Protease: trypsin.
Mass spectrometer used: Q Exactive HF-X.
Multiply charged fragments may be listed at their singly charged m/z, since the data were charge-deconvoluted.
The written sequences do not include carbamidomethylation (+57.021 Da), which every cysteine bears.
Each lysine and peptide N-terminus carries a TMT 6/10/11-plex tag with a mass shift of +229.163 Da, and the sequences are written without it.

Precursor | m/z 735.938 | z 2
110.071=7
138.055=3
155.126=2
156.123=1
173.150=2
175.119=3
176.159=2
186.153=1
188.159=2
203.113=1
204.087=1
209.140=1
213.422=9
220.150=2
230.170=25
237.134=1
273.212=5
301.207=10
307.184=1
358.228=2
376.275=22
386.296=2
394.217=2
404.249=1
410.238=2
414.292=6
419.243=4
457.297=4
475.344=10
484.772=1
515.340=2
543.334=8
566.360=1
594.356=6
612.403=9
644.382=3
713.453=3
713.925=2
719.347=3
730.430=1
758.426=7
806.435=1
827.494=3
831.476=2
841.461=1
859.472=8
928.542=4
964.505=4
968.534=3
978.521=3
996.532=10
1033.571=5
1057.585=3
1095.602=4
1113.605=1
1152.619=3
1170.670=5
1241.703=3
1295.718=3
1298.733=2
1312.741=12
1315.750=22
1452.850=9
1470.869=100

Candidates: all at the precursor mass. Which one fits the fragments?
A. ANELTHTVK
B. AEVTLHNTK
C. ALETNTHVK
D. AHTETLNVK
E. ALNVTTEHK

Candidate C: ALETNTHVK. Matches among the b and y ions: 8 for A, 4 for B, 16 for C, 6 for D and 6 for E.

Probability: 99%
Explained peaks:
| m/z | ion |
|---|---|
| 110.071 | immonium H |
| 230.170 | whole tag |
| 273.212 | a1 |
| 301.207 | b1 |
| 376.275 | y1 |
| 386.296 | a2 |
| 414.292 | b2 |
| 475.344 | y2 |
| 515.340 | a3 |
| 543.334 | b3 |
| 612.403 | y3 |
| 644.382 | b4 |
| 713.453 | y4 |
| 730.430 | a5 |
| 758.426 | b5 |
| 827.494 | y5 |
| 831.476 | a6 |
| 841.461 | b6-18 |
| 859.472 | b6 |
| 928.542 | y6 |
| 968.534 | a7 |
| 978.521 | b7-18 |
| 996.532 | b7 |
| 1057.585 | y7 |
| 1095.602 | b8 |
| 1170.670 | y8 |
| 1470.869 | p |